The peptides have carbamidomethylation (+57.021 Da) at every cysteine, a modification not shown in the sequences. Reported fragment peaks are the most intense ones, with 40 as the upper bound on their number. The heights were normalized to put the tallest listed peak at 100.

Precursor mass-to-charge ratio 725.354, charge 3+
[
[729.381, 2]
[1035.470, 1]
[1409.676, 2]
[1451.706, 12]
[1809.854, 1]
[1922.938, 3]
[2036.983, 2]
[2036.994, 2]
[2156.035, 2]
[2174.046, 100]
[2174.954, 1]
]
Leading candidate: HNIESGKPYLGCSAGSNIGGR - 60%
Labelled peaks:
2174.046 p
1922.938 y19
2036.983 y20
1035.470 y11
1809.854 y18

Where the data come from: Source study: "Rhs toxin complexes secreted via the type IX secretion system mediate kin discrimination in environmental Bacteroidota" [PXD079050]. The biological material was derived from Chryseobacterium nematophagum. Experimental condition: material: culture supernatant (secreted proteins); genotype: wild type; time: overnight culture; extract: TCA precipitation. Enzymatic digestion was performed using trypsin. The instrument in this experiment was timsTOF HT.